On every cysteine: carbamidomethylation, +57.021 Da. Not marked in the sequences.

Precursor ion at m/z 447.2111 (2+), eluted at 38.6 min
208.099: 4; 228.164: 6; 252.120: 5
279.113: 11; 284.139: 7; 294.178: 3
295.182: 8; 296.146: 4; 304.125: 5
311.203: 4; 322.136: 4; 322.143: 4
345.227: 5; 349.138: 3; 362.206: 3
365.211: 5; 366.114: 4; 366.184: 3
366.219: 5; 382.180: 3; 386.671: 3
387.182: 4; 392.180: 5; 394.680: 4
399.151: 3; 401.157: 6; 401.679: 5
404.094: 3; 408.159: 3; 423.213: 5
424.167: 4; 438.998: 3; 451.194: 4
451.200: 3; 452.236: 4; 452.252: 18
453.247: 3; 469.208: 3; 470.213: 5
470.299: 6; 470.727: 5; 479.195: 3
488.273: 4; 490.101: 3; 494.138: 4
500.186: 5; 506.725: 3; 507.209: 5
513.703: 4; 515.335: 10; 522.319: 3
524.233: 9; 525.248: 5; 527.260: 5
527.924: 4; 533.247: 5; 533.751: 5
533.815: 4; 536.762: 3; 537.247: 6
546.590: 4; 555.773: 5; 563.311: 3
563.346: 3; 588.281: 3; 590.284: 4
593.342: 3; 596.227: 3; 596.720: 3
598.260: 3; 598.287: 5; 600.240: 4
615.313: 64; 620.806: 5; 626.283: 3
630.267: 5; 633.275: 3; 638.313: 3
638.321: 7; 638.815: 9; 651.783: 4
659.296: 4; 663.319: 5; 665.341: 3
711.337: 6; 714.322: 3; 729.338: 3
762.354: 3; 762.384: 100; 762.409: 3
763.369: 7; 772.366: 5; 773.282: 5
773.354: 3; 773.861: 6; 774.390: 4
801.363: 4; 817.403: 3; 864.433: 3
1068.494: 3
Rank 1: MFYSAFK
How sure: 95%
PTMs: none | Formula: C44H60N8O10S | Precursor error: -8.6 ppm | Matched intensity: 37% | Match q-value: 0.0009 | Protein: Helicase ATP-binding domain-containing protein (NEF87_001046, A0ABY6HQD2) | Taxon: Candidatus Lokiarchaeum | Order taken from the database: F6-K7
What each peak is: b2 = 279.113, y2 = 294.178, internal YSA-18 = 304.125, internal YSA = 322.136, y3 = 365.211, b3-18 = 424.167, y4 = 452.252, y5-17 = 598.287, b5 = 600.240, y5 = 615.313, y6 = 762.384

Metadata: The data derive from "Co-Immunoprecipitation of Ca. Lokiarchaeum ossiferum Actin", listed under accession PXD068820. Sample source (organism): Candidatus Lokiarchaeum ossiferum. Sample details: material: formaldehyde-crosslinked cell lysate; treatment: IgG beads (control); extract: immunoprecipitation, on-bead digest. Cleavage enzyme: trypsin. Spectrometer: timsTOF HT.